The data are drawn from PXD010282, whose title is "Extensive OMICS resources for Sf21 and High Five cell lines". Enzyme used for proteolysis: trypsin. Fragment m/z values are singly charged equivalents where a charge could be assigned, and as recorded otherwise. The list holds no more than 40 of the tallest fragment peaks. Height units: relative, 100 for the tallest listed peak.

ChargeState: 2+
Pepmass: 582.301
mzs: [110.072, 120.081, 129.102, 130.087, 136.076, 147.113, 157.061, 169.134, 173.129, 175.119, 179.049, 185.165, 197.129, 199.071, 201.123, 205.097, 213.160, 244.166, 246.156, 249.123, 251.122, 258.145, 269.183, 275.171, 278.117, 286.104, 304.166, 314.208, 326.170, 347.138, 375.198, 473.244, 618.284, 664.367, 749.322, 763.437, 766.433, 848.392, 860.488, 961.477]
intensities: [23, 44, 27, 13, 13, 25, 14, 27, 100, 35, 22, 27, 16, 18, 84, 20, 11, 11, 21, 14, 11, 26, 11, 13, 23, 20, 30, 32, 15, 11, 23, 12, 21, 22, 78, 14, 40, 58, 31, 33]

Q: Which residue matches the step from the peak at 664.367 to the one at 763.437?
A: Gap 99.070: valine (V), residue mass 99.068.

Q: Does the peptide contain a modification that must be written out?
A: No modifications to list.

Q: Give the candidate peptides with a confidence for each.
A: ESSPVEFIQK (confidence 0.99)

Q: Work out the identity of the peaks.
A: 120.08 (Imm-F), 129.10 (y1-H2O), 130.09 (y1-NH3), 147.11 (y1), 199.07 (b2-H2O), 258.15 (y2-NH3), 275.17 (y2), 286.10 (b3-H2O), 326.17 (internal-PVE), 664.37 (y5), 763.44 (y6), 860.49 (y7)

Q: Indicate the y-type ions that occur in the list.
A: y1, y2, y5, y6 and y7.

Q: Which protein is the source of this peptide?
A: Muscle-specific protein 300 kDa isoform X1 (LOC118265080, A0A9R0F4L3, Spodoptera frugiperda), residues 12404 to 12413 (other genes whose proteins hold it: 1).

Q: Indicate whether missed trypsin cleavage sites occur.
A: There are none.

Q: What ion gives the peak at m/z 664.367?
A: Identity of m/z 664.367: y5 - the last 5 residues (EFIQK), charge 1+.